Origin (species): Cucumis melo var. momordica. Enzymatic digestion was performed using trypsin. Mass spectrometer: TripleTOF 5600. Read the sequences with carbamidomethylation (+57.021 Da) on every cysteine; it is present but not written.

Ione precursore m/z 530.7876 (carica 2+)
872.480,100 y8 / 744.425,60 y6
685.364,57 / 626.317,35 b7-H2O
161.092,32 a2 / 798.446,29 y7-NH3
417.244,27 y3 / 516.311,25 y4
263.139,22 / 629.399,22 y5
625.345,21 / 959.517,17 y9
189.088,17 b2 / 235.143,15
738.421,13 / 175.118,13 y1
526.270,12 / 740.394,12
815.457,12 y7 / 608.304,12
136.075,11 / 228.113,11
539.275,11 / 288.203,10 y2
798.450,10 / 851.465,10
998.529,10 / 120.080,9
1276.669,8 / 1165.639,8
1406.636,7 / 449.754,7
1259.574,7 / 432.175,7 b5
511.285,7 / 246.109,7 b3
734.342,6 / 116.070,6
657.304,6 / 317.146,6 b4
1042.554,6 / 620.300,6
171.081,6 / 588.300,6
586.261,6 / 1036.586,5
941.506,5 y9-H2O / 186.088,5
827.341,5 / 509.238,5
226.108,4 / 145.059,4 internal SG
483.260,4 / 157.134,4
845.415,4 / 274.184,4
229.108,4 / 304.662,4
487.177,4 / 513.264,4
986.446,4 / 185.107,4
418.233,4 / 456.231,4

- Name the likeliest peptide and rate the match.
    TSGADLVEIR - 99%

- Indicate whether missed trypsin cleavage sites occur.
  No site was missed.

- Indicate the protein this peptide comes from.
  shikimate dehydrogenase (NADP(+)) (E6C27_scaffold243G004420, A0A5A7TS71), residues 148 to 157 (not unique: other genes encoding it, 1).